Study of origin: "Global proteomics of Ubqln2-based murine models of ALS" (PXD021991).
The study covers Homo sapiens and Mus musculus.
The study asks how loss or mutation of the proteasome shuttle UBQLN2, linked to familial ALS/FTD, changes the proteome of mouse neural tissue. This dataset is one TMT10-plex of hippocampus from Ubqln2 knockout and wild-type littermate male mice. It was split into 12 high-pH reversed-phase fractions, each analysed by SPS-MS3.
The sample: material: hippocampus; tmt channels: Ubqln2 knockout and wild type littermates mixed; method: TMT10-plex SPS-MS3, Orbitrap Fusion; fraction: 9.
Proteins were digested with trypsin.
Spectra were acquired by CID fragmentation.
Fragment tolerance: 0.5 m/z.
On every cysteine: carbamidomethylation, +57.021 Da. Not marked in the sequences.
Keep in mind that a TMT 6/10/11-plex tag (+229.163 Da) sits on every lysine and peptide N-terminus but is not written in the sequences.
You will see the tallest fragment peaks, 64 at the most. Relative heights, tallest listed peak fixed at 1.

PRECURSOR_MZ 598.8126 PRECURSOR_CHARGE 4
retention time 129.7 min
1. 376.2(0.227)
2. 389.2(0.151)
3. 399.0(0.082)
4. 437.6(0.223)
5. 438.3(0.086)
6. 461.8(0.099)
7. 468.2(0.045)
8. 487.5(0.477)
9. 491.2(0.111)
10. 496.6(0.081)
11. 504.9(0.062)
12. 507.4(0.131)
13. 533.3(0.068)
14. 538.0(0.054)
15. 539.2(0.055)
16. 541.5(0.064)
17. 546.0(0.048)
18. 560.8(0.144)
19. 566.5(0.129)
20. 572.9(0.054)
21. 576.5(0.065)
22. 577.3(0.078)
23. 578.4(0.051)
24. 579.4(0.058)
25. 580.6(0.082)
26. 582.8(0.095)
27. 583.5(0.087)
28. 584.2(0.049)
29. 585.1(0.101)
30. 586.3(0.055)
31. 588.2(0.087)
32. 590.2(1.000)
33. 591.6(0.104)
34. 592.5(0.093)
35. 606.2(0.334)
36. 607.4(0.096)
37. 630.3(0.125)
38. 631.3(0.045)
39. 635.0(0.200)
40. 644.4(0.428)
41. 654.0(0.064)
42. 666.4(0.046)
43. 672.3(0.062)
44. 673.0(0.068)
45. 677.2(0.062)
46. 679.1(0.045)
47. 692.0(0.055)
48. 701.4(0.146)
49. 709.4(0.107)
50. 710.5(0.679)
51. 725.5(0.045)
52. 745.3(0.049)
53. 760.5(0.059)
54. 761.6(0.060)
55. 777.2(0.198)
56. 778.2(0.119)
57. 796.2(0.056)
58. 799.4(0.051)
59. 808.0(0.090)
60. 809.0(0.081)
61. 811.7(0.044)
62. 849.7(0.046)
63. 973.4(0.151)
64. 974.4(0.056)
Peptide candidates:
- DVADFPVPTQDVTTADDK: fairly confident, 90%
Mods: only the fixed ones
Formula: C99[13C]8H168N22[15N]2O37
Monoisotopic mass: 2391.2211 Da
Precursor mass error: +0.1 ppm
Share of listed intensity explained: 29%
Backbone bonds with an ion: 7 of 17
Organism: Mus musculus
Observed mass: 2391.221 Da
Order not fixed by the main ion series: D1-D4, P6-V7, P8-T13, T14-A15
Fragment ions:
1. 376.2(0.227) (y1)
2. 389.2(0.151) (?)
3. 399.0(0.082) (?)
4. 437.6(0.223) (?)
5. 438.3(0.086) (?)
6. 461.8(0.099) (?)
7. 468.2(0.045) (?)
8. 487.5(0.477) (?)
9. 491.2(0.111) (y2)
10. 496.6(0.081) (?)
11. 504.9(0.062) (?)
12. 507.4(0.131) (?)
13. 533.3(0.068) (?)
14. 538.0(0.054) (?)
15. 539.2(0.055) (?)
16. 541.5(0.064) (?)
17. 546.0(0.048) (?)
18. 560.8(0.144) (?)
19. 566.5(0.129) (?)
20. 572.9(0.054) (?)
21. 576.5(0.065) (?)
22. 577.3(0.078) (?)
23. 578.4(0.051) (?)
24. 579.4(0.058) (?)
25. 580.6(0.082) (?)
26. 582.8(0.095) (?)
27. 583.5(0.087) (?)
28. 584.2(0.049) (?)
29. 585.1(0.101) (?)
30. 586.3(0.055) (?)
31. 588.2(0.087) (y3-H2O)
32. 590.2(1.000) (?)
33. 591.6(0.104) (?)
34. 592.5(0.093) (?)
35. 606.2(0.334) (y3)
36. 607.4(0.096) (y3 13C)
37. 630.3(0.125) (b4)
38. 631.3(0.045) (b4 13C)
39. 635.0(0.200) (?)
40. 644.4(0.428) (?)
41. 654.0(0.064) (?)
42. 666.4(0.046) (?)
43. 672.3(0.062) (?)
44. 673.0(0.068) (?)
45. 677.2(0.062) (?)
46. 679.1(0.045) (?)
47. 692.0(0.055) (?)
48. 701.4(0.146) (?)
49. 709.4(0.107) (?)
50. 710.5(0.679) (y11 2+)
51. 725.5(0.045) (?)
52. 745.3(0.049) (?)
53. 760.5(0.059) (?)
54. 761.6(0.060) (?)
55. 777.2(0.198) (b5)
56. 778.2(0.119) (b5 13C)
57. 796.2(0.056) (?)
58. 799.4(0.051) (?)
59. 808.0(0.090) (b13 2+)
60. 809.0(0.081) (?)
61. 811.7(0.044) (?)
62. 849.7(0.046) (?)
63. 973.4(0.151) (b7)
64. 974.4(0.056) (b7 13C)